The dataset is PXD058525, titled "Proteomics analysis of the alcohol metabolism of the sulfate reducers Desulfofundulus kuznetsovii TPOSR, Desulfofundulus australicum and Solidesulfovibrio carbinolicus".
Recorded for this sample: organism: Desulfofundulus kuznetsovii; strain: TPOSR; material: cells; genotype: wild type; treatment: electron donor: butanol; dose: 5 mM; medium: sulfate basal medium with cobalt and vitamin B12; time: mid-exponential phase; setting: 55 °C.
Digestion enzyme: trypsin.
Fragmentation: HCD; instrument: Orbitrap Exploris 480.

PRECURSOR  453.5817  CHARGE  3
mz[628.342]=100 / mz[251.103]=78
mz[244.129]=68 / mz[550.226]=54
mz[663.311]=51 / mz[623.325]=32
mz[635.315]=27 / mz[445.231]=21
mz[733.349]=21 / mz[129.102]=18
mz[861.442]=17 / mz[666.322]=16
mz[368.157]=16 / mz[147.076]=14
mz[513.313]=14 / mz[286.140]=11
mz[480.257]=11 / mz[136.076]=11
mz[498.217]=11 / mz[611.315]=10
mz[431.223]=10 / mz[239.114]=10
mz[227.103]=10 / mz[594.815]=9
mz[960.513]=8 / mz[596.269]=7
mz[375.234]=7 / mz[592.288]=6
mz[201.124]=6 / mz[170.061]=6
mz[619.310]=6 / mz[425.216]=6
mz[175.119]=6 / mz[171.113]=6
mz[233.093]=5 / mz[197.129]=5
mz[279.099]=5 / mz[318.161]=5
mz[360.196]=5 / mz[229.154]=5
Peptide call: LGDIVKNEDLSR
Certainty: 0.99
Elemental formula: C57H99N17O21; Share of listed intensity explained: 18%; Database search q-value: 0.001; Measured neutral mass: 1357.723 Da; Stretches of unproven order: E8-D9, L10-S11
Fragment assignments:
171.113,b2
175.119,y1
286.140,b3
375.234,y3
431.223,y7^2
594.815,y10^2
619.310,y5
623.325,y11^2
733.349,y6
861.442,y7
960.513,y8